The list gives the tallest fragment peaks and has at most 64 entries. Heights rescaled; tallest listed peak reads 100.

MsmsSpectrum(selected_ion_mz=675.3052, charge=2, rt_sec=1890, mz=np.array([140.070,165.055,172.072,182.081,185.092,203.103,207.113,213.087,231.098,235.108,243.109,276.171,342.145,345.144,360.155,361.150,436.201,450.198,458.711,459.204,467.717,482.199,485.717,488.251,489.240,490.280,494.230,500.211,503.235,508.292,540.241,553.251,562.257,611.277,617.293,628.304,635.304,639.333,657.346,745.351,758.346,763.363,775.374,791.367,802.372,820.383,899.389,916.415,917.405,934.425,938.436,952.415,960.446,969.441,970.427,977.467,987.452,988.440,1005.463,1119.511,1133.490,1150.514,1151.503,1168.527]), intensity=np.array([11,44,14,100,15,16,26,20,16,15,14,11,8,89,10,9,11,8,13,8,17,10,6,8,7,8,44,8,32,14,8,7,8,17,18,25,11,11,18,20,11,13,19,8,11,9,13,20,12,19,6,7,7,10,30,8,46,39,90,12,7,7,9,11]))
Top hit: ETFKEQGNAYY
Certainty: 99%
PTMs: none | Elemental formula: C61H84N14O21 | Calculated mass: 1348.5935 Da | From protein: DnaJ homolog subfamily C member 7 (DNAJC7, Q99615) | Protein's organism: Homo sapiens
Annotation:
182.08,y1
1005.46,b9
345.14,y2
987.45,b9-H2O
494.23,b9-H2O²⁺
988.44,b9-NH3
503.24,b9²⁺
207.11,AY-CO internal
213.09,b2-H2O
916.42,b8-H2O
745.35,b6-H2O
934.43,b8
617.29,b5-H2O
467.72,b8²⁺
231.10,b2
203.10,a2
235.11,AY internal
243.11,GNA internal
172.07,GN internal
763.36,b6
458.71,b8-H2O²⁺
1119.51,y9
917.41,b8-NH3
635.30,b5
276.17,FK internal
802.37,b7-H2O
1168.53,b10
360.16,b3-H2O
820.38,b7
1151.50,b10-NH3
977.47,a9
459.20,b8-NH3²⁺
488.25,b4-H2O
1150.51,b10-H2O

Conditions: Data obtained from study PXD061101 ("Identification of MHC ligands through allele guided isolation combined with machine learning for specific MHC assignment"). Biological source: Homo sapiens. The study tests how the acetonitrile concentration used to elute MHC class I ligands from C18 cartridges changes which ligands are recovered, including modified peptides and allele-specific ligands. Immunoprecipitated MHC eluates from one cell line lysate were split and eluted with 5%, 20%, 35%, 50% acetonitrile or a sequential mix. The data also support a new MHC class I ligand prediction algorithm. Sample conditions: strain: LP-1; material: cell line MHC class I immunopeptides; extract: 35% acetonitrile C18 elution. Protease: none. These are HCD spectra acquired on Q Exactive.